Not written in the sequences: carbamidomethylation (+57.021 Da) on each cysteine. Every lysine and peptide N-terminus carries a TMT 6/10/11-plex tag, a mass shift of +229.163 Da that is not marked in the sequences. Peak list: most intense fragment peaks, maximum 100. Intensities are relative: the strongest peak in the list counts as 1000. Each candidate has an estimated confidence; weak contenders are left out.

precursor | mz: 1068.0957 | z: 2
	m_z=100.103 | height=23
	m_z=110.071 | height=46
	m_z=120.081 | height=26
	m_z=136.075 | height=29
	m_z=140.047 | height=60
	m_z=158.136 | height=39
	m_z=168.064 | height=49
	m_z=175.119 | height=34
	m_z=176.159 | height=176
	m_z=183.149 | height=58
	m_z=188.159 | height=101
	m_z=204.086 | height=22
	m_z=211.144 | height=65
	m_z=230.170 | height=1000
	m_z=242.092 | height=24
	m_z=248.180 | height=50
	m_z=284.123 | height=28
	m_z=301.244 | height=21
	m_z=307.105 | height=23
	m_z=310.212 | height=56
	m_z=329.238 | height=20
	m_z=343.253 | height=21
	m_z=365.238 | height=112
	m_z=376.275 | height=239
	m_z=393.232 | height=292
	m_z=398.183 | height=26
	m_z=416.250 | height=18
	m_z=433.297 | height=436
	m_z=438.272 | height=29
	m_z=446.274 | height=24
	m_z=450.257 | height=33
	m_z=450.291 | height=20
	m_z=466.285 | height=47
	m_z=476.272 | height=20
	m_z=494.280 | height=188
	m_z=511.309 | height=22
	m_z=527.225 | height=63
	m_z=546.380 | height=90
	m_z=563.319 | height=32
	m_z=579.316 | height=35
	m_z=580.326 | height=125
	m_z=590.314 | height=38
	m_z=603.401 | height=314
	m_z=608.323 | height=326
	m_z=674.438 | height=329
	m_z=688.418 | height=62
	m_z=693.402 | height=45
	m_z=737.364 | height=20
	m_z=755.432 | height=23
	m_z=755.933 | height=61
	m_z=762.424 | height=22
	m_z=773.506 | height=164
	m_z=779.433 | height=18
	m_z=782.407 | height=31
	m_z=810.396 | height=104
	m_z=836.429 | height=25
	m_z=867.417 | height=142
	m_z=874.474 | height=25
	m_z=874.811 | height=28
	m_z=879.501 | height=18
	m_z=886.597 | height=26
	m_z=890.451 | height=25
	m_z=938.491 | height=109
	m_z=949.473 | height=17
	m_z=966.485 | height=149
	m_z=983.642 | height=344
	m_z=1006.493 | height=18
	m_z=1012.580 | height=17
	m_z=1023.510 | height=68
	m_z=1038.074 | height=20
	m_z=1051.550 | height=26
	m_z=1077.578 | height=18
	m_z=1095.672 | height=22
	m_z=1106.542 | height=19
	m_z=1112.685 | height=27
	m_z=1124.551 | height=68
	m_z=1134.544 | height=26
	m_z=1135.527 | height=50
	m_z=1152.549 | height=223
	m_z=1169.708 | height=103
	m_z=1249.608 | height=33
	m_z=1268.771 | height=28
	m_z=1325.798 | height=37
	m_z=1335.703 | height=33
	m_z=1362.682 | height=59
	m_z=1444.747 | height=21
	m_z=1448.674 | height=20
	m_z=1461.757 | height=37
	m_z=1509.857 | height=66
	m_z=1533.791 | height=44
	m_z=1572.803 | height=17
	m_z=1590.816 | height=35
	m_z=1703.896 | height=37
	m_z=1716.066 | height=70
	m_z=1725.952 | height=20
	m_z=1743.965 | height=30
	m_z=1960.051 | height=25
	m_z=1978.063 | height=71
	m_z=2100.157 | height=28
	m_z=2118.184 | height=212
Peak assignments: 136.075: imm. Y; 183.149: int. PI-CO; 211.144: int. PI; 230.170: tag ion; 284.123: int. GEP; 310.212: int. PIV; 365.238: a1; 376.275: y1; 393.232: b1; 433.297: y2; 438.272: int. PIVAG; 466.285: a2; 476.272: b2-H2O; 494.280: b2; 546.380: y3; 580.326: a3; 590.314: b3-H2O; 603.401: y4; 608.323: b3; 674.438: y5; 755.432: y13-H2O 2+; 773.506: y6; 782.407: a4; 810.396: b4; 867.417: b5; 886.597: y7; 938.491: a6; 966.485: b6; 983.642: y8; 1023.510: b7; 1112.685: y9; 1124.551: a8; 1134.544: b8-H2O; 1135.527: b8-NH3; 1152.549: b8; 1169.708: y10; 1249.608: b9; 1268.771: y11; 1325.798: y12; 1362.682: b10; 1461.757: b11; 1509.857: y13-H2O
Interpretation: YTNW[Oxidation]GVGEPIVAGIGK [very likely, 90%]
Calculated monoisotopic mass: 2134.1828 Da | Mass error: -2.8 ppm | Matched intensity: 73% | Protein match: C-type lectin domain-containing protein (NEMVEDRAFT_v1g66344, A7RGE2) | Taxon: Nematostella vectensis | Measured neutral mass: 2134.177 Da | Residues the ladder does not order: none

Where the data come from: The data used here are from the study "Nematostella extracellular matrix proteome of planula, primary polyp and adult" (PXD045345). Sample species: Nematostella vectensis. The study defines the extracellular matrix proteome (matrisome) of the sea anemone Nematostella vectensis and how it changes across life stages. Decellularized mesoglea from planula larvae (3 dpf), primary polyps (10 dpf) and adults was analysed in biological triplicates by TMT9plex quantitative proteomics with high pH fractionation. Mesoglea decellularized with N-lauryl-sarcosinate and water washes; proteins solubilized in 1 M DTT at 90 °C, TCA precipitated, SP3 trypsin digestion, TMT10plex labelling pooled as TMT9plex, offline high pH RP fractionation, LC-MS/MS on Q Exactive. Sample conditions: material: decellularized mesoglea (extracellular matrix). Protease: trypsin. Analysis was carried out on Q Exactive.